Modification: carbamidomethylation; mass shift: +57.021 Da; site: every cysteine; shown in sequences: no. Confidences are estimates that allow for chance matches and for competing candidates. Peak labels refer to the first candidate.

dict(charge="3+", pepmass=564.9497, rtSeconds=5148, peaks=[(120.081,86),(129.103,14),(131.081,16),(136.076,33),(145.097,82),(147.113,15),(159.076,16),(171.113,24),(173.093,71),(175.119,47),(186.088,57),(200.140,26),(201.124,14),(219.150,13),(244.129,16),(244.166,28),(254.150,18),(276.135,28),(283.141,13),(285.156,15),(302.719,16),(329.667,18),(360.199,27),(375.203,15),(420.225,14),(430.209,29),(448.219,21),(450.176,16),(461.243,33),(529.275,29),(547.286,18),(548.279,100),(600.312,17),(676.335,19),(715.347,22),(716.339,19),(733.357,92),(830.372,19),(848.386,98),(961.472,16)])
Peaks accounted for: 175.12 [y1 +R]; 360.20 [y3 +NA]; 461.24 [y4 +T]; 548.28 [y5 +S]; 676.34 [y6 +Q]; 733.36 [y7 +G]; 848.39 [y8 +D]; 961.47 [y9 +I]; 173.09 [b2 +TA]; 244.13 [b3 +A]; 448.22 [b5 +GF]; 547.29 [b6 +V]; 329.67 [y6-H2O 2+]; 716.34 [y7-NH3]; 830.37 [y8-H2O]; 283.14 [b4-H2O]; 430.21 [b5-H2O]; 529.28 [b6-H2O]; 600.31 [b7-H2O]; 715.35 [b8-NH3]; 145.10 [a2]; 420.23 [a5]; 171.11 [internal VA]; 186.09 [internal AN]; 276.14 [internal AGF]; 285.16 [internal VAN]; 375.20 [internal AGFV]; 120.08 [imm F]
Matches:
* TAAGFVANIDGQSTNAR (prob. 99%)
Theoretical neutral mass: 1691.8227 Da
Mass error: +2.7 ppm
Explained intensity: 82%
From protein: Secreted protein (CELE_Y37D8A.19, Q9XWU9)
Protein positions: 37-53
Species: Caenorhabditis elegans
Precursor neutral mass: 1691.827 Da
Peptide ends: one end was not made by the enzyme
Order taken from the database: T1-A2, G4-F5, A7-N8, N15-A16

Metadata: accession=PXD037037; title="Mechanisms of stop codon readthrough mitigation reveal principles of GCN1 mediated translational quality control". Organisms in this study: Caenorhabditis elegans and Homo sapiens. Peptides were produced with trypsin as the protease. Setup: Q Exactive HF, HCD.